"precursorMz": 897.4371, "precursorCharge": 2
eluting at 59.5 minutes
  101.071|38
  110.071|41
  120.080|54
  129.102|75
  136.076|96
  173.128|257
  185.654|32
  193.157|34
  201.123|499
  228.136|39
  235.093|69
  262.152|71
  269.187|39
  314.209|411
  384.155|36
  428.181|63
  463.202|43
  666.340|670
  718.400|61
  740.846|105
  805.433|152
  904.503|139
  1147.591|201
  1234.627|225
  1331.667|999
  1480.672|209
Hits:
1. SLLC(mmts)PSGGEVSEELSLK, 0.99
Modifications: methylthio (MMTS) blocking on C4; Chemical formula: C75H128N18O28S2; Mass error: +0.5 ppm; Intensity explained: 88%; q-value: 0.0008; Taxon: Homo sapiens; Precursor neutral mass: 1792.860 Da; Cleavage: one end was not made by the enzyme
Matched peaks: y6 at 718.400, y7 at 805.433, y8 at 904.503, y11 at 1147.591, y12 at 1234.627, y13 at 1331.667, y13 2+ at 666.340, y14 at 1480.672, y14 2+ at 740.846, b2 at 201.123, b3 at 314.209, b4 at 463.202, y1-H2O at 129.102, a2 at 173.128, PSGGE internal at 428.181

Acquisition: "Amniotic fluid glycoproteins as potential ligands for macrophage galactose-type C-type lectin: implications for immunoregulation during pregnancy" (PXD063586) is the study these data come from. Sample species: Homo sapiens. The sample: material: amniotic fluid. Enzyme: trypsin. Recorded on Orbitrap Exploris 480.